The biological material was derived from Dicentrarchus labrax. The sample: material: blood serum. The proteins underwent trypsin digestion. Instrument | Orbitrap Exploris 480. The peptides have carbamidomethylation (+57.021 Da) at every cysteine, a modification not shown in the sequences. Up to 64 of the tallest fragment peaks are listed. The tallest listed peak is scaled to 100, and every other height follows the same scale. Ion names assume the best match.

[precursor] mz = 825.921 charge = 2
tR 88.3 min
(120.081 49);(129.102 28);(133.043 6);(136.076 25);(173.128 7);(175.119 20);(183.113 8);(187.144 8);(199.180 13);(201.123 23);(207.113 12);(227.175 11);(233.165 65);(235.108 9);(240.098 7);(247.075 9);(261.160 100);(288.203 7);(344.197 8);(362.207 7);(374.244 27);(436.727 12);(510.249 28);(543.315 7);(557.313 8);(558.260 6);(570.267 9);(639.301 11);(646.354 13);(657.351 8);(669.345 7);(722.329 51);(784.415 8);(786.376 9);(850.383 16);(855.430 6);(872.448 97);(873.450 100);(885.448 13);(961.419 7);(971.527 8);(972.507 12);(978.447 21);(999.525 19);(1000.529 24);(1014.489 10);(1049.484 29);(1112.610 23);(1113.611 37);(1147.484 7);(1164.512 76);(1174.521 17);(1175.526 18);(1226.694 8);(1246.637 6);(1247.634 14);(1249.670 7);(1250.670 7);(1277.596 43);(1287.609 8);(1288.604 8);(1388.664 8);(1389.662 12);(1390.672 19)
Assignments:
* 175.12 = y1
* 510.25 = y4
* 722.33 = y6
* 850.38 = y7
* 978.45 = y8
* 1049.48 = y9
* 1164.51 = y10
* 1277.60 = y11
* 639.30 = y11²⁺
* 1390.67 = y12
* 261.16 = b2
* 374.24 = b3
* 961.42 = y8-NH3
* 1147.48 = y10-NH3
* 233.17 = a2
* 199.18 = internal LI-CO
* 227.18 = internal LI
* 120.08 = Imm-F
Peptide: FLILN[+0.9840]AQQPDGMFR
Posterior probability: 99%
Intensity explained: 45%
Bonds covered: 9 of 13
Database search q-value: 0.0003
Protein: Complement C3 (LOC127354389, A0A8C4HN87)
Location: 1090-1103
Precursor neutral mass: 1649.827 Da
Residues whose order the peaks leave open: F1-L2, P9-D10, G11-F13